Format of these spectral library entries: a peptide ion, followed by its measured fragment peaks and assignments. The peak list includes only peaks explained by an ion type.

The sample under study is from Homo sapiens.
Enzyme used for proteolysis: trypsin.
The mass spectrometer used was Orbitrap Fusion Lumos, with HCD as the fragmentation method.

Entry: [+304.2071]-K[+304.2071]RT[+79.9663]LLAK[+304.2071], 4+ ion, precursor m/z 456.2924
305.215 74 tag ion
358.882 32 b3 3+
451.320 100 y1
504.347 25 y2-H2O
522.357 93 y2
635.441 29 y3
748.525 21 y4
Estimated probability: 98%

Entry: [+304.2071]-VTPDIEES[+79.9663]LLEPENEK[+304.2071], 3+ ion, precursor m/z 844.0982
199.108 21 int TP
213.087 12 int PD
227.103 20 int EP
243.134 11 int IE
305.215 33 tag ion
341.146 8 int PEN
376.288 8 a1
404.283 35 b1
451.320 62 y1
460.754 22 y5 2+
505.331 54 b2
562.352 10 y2-H2O
580.363 26 y2
694.406 35 y3
717.411 100 b4
823.448 14 y4
830.495 60 b5
920.501 60 y5
959.537 35 b6
1049.544 8 y6
1157.601 33 b8-H3PO4
1270.685 7 b9-H3PO4
1271.688 8 b9-H3PO4 13C
Estimated probability: 99%

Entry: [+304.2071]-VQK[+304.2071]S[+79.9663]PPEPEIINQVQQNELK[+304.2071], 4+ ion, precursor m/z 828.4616
199.108 13 int PE-CO
227.103 31 int PE
228.134 13 int IN
243.109 16 int NQ
305.215 39 tag ion
324.156 12 int PPE
340.187 20 int PEI
404.283 14 b1
451.320 100 y1
517.336 35 b4-H3PO4 2+
564.404 63 y2
565.863 12 b5-H3PO4 2+
678.910 53 b7-H3PO4 2+
693.447 17 y3
727.899 39 b7 2+
791.958 39 b9-H3PO4 2+
807.490 23 y4
840.945 21 b9 2+
841.447 33 b9 2+ 13C
848.500 17 b10-H3PO4 2+
849.001 24 b10-H3PO4 2+ 13C
918.523 13 y5-NH3
935.547 12 y5
1033.666 38 b4-H3PO4
1046.580 11 y6-NH3
1356.815 11 b7-H3PO4
Estimated probability: 99%